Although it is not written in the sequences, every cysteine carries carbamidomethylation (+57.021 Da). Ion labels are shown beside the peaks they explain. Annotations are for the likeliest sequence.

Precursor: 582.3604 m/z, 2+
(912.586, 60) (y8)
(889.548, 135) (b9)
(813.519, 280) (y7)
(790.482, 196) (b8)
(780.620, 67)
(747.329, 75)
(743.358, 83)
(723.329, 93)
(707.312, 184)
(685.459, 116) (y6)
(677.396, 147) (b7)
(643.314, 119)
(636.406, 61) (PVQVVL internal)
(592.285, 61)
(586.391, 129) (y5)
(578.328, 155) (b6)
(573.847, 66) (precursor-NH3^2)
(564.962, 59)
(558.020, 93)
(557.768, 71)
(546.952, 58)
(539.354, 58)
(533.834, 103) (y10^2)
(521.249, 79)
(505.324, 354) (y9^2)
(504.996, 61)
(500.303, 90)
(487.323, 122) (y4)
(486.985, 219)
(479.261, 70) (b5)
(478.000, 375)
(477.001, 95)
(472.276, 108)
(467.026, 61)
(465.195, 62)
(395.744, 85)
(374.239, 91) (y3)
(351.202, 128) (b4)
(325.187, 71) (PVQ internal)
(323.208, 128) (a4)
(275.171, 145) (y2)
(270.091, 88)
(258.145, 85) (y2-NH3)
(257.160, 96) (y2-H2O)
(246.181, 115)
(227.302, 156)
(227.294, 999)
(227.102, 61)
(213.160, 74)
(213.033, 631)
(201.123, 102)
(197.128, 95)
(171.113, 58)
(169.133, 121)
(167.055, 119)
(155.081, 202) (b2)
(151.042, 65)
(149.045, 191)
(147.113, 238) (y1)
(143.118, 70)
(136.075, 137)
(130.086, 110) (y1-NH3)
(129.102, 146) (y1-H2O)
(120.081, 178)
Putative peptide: PGPVQVVLVQK
Reliability: 0.99
Close rivals: nothing close
Mods: none | Chemical formula: C54H94N14O14 | Theoretical neutral mass: 1162.7074 Da | Precursor error: -1.0 ppm | Source protein: Atlastin-3 (ATL3, Q6DD88) | Protein positions: 24-34 | Measured neutral mass: 1162.706 Da | Stretches of unproven order: none

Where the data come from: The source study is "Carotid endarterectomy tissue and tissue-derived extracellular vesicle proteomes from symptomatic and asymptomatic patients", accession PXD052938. The specimen is from Homo sapiens. Proteolysis: trypsin. Spectra from Orbitrap Exploris 480, fragmentation method HCD.